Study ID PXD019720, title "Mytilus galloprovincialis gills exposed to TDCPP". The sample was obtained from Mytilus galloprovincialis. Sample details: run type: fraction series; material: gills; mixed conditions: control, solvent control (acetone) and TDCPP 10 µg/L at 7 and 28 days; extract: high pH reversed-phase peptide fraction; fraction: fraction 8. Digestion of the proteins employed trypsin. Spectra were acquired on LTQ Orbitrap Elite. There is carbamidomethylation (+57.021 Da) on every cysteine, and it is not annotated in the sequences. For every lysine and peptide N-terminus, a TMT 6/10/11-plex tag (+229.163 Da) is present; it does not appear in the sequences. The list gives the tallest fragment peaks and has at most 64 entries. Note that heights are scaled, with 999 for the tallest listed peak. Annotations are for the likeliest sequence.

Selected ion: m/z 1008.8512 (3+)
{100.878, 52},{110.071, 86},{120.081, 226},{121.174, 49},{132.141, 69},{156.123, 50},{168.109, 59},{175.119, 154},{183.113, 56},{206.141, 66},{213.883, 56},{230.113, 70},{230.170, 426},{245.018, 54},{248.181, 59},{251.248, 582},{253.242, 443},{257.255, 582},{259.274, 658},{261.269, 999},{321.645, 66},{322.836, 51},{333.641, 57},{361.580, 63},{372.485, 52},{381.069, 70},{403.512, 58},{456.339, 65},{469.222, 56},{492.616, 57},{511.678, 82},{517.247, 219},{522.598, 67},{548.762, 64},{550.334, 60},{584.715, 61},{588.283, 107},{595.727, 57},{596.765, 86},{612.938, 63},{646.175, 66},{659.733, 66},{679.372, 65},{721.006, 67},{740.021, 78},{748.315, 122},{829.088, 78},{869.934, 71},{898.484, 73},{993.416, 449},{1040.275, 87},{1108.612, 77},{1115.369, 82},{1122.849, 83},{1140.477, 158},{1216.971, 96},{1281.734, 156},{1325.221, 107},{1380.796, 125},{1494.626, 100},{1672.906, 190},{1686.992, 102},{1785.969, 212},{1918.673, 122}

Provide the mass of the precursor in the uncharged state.
The value is 3023.532 Da, the product of (m/z − 1.00728) and 3.

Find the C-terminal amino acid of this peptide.
Arginine, R.

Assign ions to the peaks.
mz,ion
175.119,y_1
550.334,y_4
679.372,y_5
1281.734,y_9
1380.796,y_10
1672.906,y_12
1785.969,y_13
517.247,b_3
588.283,b_4
748.315,b_5
993.416,b_8
1140.477,b_9
120.081,imm. F
230.170,cleaved tag

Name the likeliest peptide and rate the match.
{"GDDACSTGFVIEYVSKGTEVYLR": "99%"}

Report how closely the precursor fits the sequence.
Theoretical m/z = 1008.8511, thus error = +0.1 ppm.

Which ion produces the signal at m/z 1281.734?
The ion at m/z 1281.734 is y_9, corresponding to the last 9 residues (SKGTEVYLR), charge 1+.